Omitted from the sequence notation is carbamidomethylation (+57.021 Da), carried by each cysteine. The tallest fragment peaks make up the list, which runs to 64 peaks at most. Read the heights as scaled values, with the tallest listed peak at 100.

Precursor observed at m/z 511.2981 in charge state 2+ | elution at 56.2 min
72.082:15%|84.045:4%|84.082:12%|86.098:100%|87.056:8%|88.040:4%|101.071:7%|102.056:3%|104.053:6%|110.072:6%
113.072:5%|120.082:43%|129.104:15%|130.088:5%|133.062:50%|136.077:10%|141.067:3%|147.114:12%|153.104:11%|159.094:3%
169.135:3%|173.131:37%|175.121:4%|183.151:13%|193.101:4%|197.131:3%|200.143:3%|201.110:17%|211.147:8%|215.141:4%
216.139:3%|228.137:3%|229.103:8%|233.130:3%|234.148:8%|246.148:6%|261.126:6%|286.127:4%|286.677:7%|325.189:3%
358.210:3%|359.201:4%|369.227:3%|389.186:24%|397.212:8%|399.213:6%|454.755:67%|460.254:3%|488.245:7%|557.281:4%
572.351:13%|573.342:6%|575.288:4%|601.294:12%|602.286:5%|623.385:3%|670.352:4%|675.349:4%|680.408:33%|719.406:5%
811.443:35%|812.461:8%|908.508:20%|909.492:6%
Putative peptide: IPMGLLYSK, secure, 99%
Mods: none | Chemical formula: C48H80N10O12S | Calculated monoisotopic mass: 1020.5678 Da | Taxon: Bos taurus | Observed mass: 1020.582 Da | Peptide ends: one end was not made by the enzyme | Order not fixed by the main ion series: none
Matched peaks:
ion	m/z
y1	147.114
y2	234.148
y3	397.212
y5	623.385
y6	680.408
y7	811.443
y8	908.508
y8++	454.755
b2	211.147
b4	399.213
y1-H2O	129.104
y1-NH3	130.088
y2-H2O	216.139
a2	183.151
internal-PM-CO	201.110
internal-PM	229.103
internal-PMG	286.127
imm(K-NH3)	84.082
imm(L/I)	86.098
imm(M)	104.053
imm(Y)	136.077

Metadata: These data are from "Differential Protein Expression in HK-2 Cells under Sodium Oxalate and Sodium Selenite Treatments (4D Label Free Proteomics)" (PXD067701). The sample analysed here came from Homo sapiens. Experimental condition: strain: HK-2; material: cells; treatment: sodium oxalate. Protein cleavage by trypsin. Instrument: Q Exactive, HCD.